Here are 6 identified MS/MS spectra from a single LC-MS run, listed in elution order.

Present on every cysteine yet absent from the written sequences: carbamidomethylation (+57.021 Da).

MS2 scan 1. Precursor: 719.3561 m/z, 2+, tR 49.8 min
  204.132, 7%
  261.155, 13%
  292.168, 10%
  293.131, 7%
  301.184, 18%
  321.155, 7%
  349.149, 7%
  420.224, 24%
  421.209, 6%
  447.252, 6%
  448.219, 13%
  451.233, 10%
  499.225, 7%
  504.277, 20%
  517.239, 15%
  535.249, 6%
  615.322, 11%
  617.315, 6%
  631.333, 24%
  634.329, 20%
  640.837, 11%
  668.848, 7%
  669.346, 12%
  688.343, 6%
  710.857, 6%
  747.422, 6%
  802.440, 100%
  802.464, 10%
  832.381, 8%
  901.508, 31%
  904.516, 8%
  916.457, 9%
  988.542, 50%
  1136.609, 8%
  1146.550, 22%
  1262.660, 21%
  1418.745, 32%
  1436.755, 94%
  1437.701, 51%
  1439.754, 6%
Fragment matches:
  204.132 y2
  301.184 y3
  916.457 y8
  1146.550 y10
  292.168 b2
  421.209 b3
  832.381 b6
  1437.701 precursor
Shortlist:
1. YKETYFSAFPGK (probable)
Mods: none
Precursor mass error: +0.0 ppm
Source protein: Acetate--CoA ligase (SAMN05444388_110127, A0A1M5SU46)
Position in protein: 471-482
Observed mass: 1436.698 Da

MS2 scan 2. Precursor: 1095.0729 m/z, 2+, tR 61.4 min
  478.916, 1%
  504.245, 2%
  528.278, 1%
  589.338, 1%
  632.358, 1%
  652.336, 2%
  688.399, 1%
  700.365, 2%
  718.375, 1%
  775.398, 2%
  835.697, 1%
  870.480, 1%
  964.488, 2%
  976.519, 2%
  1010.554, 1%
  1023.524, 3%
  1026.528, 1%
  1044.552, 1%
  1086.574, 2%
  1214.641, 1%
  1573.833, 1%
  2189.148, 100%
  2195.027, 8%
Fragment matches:
  632.358 y5
  1214.641 y11
  1044.552 y20++
  504.245 b5
  718.375 b7
  775.398 b8
  700.365 b7-H2O
  870.480 b9-H2O
  2189.148 precursor
Shortlist:
1. TAPFSITGLSSGSHTIEIKDK (probable)
Mods: none
Precursor mass error: -2.9 ppm
Source protein: SprB (sprB, A1E5U5)
Observed mass: 2188.131 Da

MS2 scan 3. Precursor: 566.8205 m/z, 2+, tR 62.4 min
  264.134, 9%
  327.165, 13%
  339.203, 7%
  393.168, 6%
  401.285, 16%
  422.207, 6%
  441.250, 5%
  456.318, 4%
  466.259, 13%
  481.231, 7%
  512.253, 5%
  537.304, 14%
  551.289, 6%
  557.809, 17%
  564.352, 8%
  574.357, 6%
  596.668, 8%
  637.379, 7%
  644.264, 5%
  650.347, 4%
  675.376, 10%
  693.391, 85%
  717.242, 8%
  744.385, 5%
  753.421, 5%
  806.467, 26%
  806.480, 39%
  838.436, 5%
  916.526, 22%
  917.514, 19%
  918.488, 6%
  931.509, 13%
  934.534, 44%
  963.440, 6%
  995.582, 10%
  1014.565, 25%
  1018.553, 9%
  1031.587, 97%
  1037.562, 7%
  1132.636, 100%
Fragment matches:
  401.285 y3
  564.352 y4
  693.391 y5
  806.480 y6
  934.534 y7
  1031.587 y8
  327.165 b3
  675.376 y5-H2O
  916.526 y7-H2O
  917.514 y7-NH3
  1014.565 y8-NH3
  551.289 b5-H2O
  557.809 precursor-H2O++
  1132.636 precursor
  339.203 internal PQI
Shortlist:
1. TPQIEYLIR (secure)
Mods: none
Precursor mass error: -2.1 ppm
Source protein: Tetraacyldisaccharide 4'-kinase (lpxK, A5FNE6)
Position in protein: 54-62
Observed mass: 1131.626 Da

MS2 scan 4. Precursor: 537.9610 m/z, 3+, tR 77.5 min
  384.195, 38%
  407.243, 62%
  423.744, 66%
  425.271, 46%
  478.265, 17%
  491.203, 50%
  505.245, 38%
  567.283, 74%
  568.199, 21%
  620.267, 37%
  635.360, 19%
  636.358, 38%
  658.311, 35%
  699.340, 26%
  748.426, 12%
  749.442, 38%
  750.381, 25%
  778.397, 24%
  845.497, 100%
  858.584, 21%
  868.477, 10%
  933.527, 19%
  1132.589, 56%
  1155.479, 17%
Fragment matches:
  635.360 y5
  748.426 y6
  845.497 y7
  407.243 b4
  567.283 b5
  384.195 b7++
  505.245 y4-NH3
Shortlist:
1. HGVLCISPLLEAFR (probable)
Mods: only the fixed ones
Precursor mass error: +0.6 ppm
Observed mass: 1610.861 Da

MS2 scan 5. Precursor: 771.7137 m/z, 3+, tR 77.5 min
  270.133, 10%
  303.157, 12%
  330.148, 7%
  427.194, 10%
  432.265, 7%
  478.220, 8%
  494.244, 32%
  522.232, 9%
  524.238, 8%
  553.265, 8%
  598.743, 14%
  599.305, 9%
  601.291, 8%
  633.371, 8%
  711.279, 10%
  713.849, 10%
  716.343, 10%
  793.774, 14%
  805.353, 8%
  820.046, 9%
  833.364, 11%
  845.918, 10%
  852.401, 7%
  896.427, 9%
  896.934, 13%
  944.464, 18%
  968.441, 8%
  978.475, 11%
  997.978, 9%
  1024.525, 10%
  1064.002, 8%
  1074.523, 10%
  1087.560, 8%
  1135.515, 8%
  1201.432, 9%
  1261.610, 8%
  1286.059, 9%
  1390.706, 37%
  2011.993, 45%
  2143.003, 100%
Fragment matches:
  633.371 y5
  1390.706 y11
  845.918 y13++
  896.427 y14++
  2011.993 y16
  2143.003 y17
  522.232 b5
  978.475 b16++
  997.978 y16-NH3++
  494.244 a5
  896.934 y14++ 13C
Shortlist:
1. GIMGYTNWLNNWTEFKPNK (probable)
Mods: none
Precursor mass error: +6.2 ppm
Observed mass: 2312.119 Da

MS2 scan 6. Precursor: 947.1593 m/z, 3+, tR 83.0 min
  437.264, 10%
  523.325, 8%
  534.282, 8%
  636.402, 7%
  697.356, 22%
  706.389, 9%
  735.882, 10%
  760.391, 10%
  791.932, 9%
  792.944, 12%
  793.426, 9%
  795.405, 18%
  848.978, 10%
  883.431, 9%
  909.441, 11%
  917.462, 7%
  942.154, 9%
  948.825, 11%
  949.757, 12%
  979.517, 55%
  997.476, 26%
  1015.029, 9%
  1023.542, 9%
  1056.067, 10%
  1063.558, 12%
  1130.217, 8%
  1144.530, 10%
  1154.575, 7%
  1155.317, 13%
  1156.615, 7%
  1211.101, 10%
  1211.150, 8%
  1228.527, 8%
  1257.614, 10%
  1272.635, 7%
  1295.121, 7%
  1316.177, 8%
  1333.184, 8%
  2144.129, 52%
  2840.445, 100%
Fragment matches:
  795.405 y6
  997.476 y8
  1144.530 y9
  1257.614 y10
  791.932 b15++
  979.517 b18++
  2144.129 b20
  1211.101 b22++
  1333.184 b24++
  1063.558 b20-H2O++
  523.325 internal PLQAL
Shortlist:
1. IPPPKGDPEEPLQALIFDSVYNPFR (probable)
Mods: none
Precursor mass error: -1.1 ppm
Source protein: Elongation factor 4 (lepA, A5FLU8)
Position in protein: 179-203
Observed mass: 2838.456 Da

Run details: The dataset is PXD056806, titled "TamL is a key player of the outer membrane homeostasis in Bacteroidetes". The sample material stems from Flavobacterium johnsoniae. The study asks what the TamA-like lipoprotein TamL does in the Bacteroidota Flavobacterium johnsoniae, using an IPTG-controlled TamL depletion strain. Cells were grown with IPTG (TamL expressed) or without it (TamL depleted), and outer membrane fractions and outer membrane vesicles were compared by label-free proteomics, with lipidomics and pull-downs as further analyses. The sample: medium: CYE medium. Enzymatic digestion was performed using trypsin. The instrument in this experiment was timsTOF Pro.